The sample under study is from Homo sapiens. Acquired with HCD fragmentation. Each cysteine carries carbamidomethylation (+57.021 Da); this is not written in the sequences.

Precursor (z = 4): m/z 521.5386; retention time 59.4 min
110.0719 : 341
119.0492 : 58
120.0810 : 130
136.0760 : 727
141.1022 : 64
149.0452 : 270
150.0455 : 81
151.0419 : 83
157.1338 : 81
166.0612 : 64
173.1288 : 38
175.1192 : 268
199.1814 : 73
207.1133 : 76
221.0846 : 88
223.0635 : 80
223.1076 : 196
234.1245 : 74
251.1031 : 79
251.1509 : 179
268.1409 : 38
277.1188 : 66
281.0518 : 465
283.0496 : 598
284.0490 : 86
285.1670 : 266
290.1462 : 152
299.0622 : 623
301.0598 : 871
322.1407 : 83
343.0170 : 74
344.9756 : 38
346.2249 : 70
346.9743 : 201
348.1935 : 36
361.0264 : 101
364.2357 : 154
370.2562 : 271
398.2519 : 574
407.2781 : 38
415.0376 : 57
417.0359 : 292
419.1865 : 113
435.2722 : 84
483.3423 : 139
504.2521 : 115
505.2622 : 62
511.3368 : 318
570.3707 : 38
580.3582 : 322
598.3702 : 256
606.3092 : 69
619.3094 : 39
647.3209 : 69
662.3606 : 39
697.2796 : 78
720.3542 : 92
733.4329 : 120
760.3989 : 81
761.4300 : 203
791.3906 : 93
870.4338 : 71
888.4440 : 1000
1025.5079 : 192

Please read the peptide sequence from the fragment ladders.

Precursor (4+) at m/z 521.5386: neutral mass 2082.125 Da.

y ions in order from the C-terminus, measured from water plus a proton (19.018):
y1 175.1192: +156.1014 = R
y2 290.1462: +115.0270 = D
y3 419.1865: +129.0403 = E
y5 619.3094: +200.1229 = possibly L/I + S, or T + V (order not shown)
y6 720.3542: +101.0448 = T
y7 791.3906: +71.0364 = A
y8 888.4440: +97.0534 = P
y9 1025.5079: +137.0639 = H
Last y ion to whole peptide (MH+): 1057.62 = an open gap

We read the b series from the N-terminus, starting from a proton (1.007):
b2 285.1670: +284.1597 = possibly Q + R (order not shown)
b3 398.2519: +113.0849 = L/I
b4 511.3368: +113.0849 = L/I
b5 598.3702: +87.0334 = S
b6 761.4300: +163.0598 = Y

b 761.4300 plus y 1025.5079 differs from the neutral mass plus two protons by 297.20 = an open gap

So far the sequence reads [gap 284.1597]LLSY[gap 297.20]HPAT[gap 200.1229]EDR, with masses in place of the unread parts. L stands for leucine or isoleucine, which have the same mass.

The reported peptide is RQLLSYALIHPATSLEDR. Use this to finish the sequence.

284.1597 Da is RQ, whose residues add up to 284.160.
297.20 Da is ALI, whose residues add up to 297.205.
200.1229 Da is SL, whose residues add up to 200.116.
Its calculated mass is 2082.122 Da, and the precursor gives 2082.125.

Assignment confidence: confident, 99%
Fragment ions: 888.44 y8, 136.08 imm. Y, 398.25 b3, 110.07 imm. H, 580.36 b5-H2O, 511.34 b4, 370.26 a3, 175.12 y1, 285.17 b2, 598.37 b5, 761.43 b6, 223.11 int SY-CO, 1025.51 y9, 251.15 int IH, 364.24 int LIH, 290.15 y2, 483.34 a4, 733.43 a6, 504.25 y9-H2O^2, 419.19 y3, 791.39 y7, 720.35 y6, 435.27 int ALIH, 322.14 int SYA, 251.10 int SY, 870.43 y8-H2O, 619.31 y5, 570.37 a5, 268.14 b2-NH3, 348.19 int YAL